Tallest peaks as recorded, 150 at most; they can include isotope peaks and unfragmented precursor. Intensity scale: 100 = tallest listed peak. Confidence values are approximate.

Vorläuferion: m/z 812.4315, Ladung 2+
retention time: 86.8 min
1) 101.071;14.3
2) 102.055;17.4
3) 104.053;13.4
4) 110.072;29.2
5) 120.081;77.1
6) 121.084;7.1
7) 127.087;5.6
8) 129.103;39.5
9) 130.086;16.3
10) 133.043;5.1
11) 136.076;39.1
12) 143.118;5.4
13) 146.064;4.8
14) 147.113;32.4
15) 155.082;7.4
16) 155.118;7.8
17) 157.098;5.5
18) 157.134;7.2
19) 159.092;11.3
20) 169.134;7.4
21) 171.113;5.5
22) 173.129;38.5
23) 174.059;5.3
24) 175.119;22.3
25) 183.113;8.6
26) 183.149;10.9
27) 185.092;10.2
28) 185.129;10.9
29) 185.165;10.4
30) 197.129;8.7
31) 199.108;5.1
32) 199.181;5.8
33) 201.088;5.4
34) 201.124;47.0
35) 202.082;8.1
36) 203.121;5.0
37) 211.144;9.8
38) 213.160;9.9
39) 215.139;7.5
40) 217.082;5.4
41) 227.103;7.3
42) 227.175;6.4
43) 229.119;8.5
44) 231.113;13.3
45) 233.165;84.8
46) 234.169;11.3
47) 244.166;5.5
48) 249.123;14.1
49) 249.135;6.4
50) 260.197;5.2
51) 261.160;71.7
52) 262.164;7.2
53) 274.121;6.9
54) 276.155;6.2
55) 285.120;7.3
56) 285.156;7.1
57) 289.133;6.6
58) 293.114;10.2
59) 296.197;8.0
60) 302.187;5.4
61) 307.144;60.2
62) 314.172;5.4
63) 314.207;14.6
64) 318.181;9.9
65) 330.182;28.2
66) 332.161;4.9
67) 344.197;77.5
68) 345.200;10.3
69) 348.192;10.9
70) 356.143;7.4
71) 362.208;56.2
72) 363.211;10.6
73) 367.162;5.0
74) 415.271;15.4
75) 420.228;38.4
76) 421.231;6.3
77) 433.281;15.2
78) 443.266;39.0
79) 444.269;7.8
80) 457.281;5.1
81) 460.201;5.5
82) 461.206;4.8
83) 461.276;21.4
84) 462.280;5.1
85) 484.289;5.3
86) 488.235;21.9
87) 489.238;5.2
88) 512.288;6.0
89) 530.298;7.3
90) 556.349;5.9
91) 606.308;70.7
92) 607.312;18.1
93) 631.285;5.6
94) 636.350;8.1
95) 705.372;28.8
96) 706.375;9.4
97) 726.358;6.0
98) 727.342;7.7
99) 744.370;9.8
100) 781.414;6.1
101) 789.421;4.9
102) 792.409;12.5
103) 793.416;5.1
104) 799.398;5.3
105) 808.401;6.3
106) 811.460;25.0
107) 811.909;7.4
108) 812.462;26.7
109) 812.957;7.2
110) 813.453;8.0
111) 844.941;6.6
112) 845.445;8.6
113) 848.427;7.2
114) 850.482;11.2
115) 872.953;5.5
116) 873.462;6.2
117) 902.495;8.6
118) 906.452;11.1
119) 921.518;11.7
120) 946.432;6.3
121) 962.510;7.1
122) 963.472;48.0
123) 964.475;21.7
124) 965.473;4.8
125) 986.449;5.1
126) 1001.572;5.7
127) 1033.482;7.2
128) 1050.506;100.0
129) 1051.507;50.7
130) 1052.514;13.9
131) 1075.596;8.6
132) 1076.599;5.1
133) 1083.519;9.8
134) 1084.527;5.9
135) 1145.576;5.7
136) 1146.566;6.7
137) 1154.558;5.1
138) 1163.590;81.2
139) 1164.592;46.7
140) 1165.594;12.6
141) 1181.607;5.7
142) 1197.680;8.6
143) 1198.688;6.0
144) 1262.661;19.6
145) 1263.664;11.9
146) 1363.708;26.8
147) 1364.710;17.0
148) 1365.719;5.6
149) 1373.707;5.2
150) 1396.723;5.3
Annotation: 120.081 imm(F); 121.084 imm(F)+i; 129.103 y1-H2O; 130.086 y1-NH3; 133.043 imm(C(cam)); 147.113 y1; 159.092 imm(W); 173.129 TV-CO internal; 183.113 TV-H2O internal; 185.165 VL-CO internal; 201.124 TV internal; 202.082 NS internal; 213.160 VL internal; 231.113 FT-H2O internal; 233.165 a2; 234.169 a2+i; 249.123 FT internal; 261.160 b2; 262.164 b2+i; 274.121 LC[Carbamidomethyl] internal; 289.133 y2-H2O; 296.197 TVL-H2O internal; 307.144 y2; 314.207 TVL internal; 330.182 FTV-H2O internal; 344.197 b3-H2O; 345.200 b3-H2O+i; 348.192 FTV internal; 362.208 b3; 363.211 b3+i; 420.228 y3; 421.231 y3+i; 433.281 a4; 443.266 b4-H2O; 444.269 b4-H2O+i; 460.201 WLC[Carbamidomethyl] internal; 461.276 b4; 462.280 b4+i; 556.349 b5-H2O; 606.308 y4; 607.312 y4+i; 705.372 y5; 706.375 y5+i; 792.409 y6; 793.416 y6+i; 906.452 y7; 963.472 y8; 964.475 y8+i; 965.473 y8+2i; 1033.482 y9-NH3; 1050.506 y9; 1051.507 y9+i; 1052.514 y9+2i; 1145.576 y10-H2O; 1146.566 y10-NH3; 1163.590 y10; 1164.592 y10+i; 1165.594 y10+2i; 1262.661 y11; 1263.664 y11+i; 1363.708 y12; 1364.710 y12+i; 1365.719 y12+2i
Best match: IFTVLSGNSVWLC[Carbamidomethyl]K
Confidence: 99%
Mods: carbamidomethylation on C13
Intensity explained: 68%
From protein: Arf-GAP with Rho-GAP domain, ANK repeat and PH domain-containing protein 2 (ARAP2, Q8WZ64)
Precursor neutral mass: 1622.848 Da

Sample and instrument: The biological source of the sample is Homo sapiens. Conditions of this sample: material: bladder tissue; method: LC-MS/MS, Q Exactive HF. Proteins were subjected to digestion with trypsin. The method of fragmentation was HCD.